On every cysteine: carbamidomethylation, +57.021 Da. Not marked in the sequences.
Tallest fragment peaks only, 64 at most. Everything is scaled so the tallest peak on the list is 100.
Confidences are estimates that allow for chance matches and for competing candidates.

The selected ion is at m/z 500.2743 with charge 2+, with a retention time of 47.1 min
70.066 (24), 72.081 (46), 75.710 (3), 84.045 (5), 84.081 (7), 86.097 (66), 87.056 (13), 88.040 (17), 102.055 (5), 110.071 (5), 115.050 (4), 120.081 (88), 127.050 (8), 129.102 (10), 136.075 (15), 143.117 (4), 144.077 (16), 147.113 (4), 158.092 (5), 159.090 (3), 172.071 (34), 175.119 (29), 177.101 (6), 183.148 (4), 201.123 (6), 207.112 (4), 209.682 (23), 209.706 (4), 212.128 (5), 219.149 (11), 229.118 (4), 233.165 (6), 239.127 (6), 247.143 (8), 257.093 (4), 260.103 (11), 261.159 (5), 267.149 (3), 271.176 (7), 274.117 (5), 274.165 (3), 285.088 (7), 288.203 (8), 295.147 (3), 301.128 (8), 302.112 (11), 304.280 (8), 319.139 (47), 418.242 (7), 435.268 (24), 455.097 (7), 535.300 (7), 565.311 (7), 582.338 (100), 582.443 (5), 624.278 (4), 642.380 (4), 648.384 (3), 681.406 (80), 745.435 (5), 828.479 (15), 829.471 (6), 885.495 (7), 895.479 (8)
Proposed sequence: NGFVFFLR
Estimated confidence: 0.99
Chemical formula: C50H70N12O10 | Theoretical neutral mass: 998.5338 Da | Explained intensity: 70% | Cleavages seen: 7 of 7 | Protein: Uncharacterized protein (TGGT1_311890, S7W1V1) | Location: 372-379 | Neutral mass: 998.534 Da | Order not shown by the fragments: none
Assigned peaks: 175.119 is y1 | 288.203 is y2 | 435.268 is y3 | 582.338 is y4 | 681.406 is y5 | 828.479 is y6 | 885.495 is y7 | 172.071 is b2 | 319.139 is b3 | 158.092 is y1-NH3 | 271.176 is y2-NH3 | 418.242 is y3-NH3 | 565.311 is y4-NH3 | 301.128 is b3-H2O | 302.112 is b3-NH3 | 87.056 is a1 | 144.077 is a2 | 219.149 is internal FV-CO | 233.165 is internal FL-CO | 247.143 is internal FV | 261.159 is internal FL | 72.081 is imm. V | 86.097 is imm. L/I | 120.081 is imm. F
Probably mixed in: KAITDLLPLFVNR, 3+, precursor 500.64. Ions: 535.300 is y4 | 642.380 is b6 | 648.384 is y5 | 745.435 is y6

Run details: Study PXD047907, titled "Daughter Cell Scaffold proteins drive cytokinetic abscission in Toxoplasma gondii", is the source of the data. Taxonomy: Toxoplasma gondii GT1. Tachyzoite lysates immunoprecipitated with anti-HA (Protein A beads); inputs urea/trypsin digested, IPs digested with iST kit (Trypsin/LysC); nanoLC C18 90 min gradient on Q Exactive HF, DDA top20 HCD. Sample conditions: material: tachyzoites. Proteins were proteolysed with trypsin.